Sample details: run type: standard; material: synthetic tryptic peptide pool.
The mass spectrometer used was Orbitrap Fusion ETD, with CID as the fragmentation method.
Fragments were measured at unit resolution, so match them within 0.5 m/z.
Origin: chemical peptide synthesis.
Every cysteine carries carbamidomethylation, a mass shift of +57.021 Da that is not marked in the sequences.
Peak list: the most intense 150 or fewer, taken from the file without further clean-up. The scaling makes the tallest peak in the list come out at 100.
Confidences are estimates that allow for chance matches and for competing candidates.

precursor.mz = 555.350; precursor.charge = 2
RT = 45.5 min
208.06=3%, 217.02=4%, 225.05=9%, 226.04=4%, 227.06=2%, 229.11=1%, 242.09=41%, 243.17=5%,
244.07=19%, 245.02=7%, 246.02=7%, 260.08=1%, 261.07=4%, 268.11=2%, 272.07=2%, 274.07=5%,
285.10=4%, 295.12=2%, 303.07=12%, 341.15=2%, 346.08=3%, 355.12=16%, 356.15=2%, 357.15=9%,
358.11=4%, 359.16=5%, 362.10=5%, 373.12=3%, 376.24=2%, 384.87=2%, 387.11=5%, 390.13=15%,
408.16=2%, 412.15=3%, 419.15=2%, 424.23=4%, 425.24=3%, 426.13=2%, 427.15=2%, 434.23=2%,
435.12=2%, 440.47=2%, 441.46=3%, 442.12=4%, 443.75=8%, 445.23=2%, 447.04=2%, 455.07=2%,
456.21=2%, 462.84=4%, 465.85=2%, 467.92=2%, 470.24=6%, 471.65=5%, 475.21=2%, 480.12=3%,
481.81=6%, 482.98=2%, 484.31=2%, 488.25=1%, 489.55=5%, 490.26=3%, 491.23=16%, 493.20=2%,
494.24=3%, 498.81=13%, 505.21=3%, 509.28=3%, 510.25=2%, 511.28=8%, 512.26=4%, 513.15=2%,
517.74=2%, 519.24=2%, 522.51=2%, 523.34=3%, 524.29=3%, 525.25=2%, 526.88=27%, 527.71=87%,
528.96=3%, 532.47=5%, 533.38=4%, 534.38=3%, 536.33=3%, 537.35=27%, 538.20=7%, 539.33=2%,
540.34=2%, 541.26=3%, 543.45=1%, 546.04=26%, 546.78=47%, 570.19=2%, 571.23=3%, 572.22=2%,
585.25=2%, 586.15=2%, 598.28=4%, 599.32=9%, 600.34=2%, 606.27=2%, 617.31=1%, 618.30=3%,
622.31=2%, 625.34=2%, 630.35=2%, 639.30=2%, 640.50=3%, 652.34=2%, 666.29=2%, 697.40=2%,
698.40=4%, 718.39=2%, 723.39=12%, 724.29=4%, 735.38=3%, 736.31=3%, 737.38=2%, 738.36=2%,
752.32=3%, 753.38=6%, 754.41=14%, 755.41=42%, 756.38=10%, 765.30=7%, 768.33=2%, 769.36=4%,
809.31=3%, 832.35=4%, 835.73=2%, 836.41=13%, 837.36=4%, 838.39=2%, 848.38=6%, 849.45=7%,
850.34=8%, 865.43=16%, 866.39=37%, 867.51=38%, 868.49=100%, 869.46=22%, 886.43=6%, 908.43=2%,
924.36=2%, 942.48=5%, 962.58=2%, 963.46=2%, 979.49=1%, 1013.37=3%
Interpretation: LQLGVQ(deam)LLPK (firm, 98%)
Theoretical neutral mass: 1108.6856 Da
Intensity explained: 36%
Neutral mass: 1108.685 Da
Fragment matches:
* 244.07 = y(2)
* 357.15 = y(3)
* 470.24 = y(4)
* 599.32 = y(5)
* 698.40 = y(6)
* 755.41 = y(7)
* 868.49 = y(8)
* 498.81 = y(9)++
* 242.09 = b(2)
* 355.12 = b(3)
* 412.15 = b(4)
* 511.28 = b(5)
* 753.38 = b(7)
* 866.39 = b(8)
* 225.05 = b(2)-NH3
* 493.20 = b(5)-H2O
* 494.24 = b(5)-NH3
* 735.38 = b(7)-H2O
* 849.45 = b(8)-NH3
* 356.15 = b(3) isotope
* 512.26 = b(5) isotope
* 600.34 = y(5) isotope
* 756.38 = y(7) isotope
* 869.46 = y(8) isotope